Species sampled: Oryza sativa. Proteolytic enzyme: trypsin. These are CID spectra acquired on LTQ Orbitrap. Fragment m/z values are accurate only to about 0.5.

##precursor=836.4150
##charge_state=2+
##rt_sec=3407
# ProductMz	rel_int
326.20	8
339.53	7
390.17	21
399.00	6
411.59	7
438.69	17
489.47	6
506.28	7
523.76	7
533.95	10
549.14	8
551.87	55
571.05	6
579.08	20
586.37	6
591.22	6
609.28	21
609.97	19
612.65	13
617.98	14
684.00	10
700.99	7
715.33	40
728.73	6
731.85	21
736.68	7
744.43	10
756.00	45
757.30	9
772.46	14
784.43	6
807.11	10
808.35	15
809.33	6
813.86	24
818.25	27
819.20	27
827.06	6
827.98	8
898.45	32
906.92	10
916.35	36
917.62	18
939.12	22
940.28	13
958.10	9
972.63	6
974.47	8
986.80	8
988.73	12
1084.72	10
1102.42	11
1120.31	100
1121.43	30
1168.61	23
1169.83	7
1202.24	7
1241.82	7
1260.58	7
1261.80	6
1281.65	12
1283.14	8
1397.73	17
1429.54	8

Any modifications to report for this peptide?
The answer is yes: cyclisation to pyroglutamate on the N-terminus.

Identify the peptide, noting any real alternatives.
[-17.0265]-QVDLIGFGSGPEVDQK
Confidence: very high, 99%

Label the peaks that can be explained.
326.20 b3+, 390.17 y3+, 489.47 y4+, 551.87 y11-H2O++ or b5+, 591.22 b6-H2O+, 609.28 b6+, 715.33 y6+, 772.46 y7+, 916.35 y9+, 1102.42 y11-H2O+, 1120.31 y11+, 1121.43 y11+ 13C, 1397.73 b14+

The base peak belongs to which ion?
The m/z 1120.31 peak is y11+, meaning the last 11 residues (GFGSGPEVDQK), charge 1+.

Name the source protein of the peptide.
Leucine aminopeptidase 2, chloroplastic (Os02g0794700, Q6K669), residues 255 to 270.

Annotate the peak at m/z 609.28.
What appears at m/z 609.28 is b6+, namely the first 6 residues (QVDLIG), charge 1+.

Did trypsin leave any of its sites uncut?
No.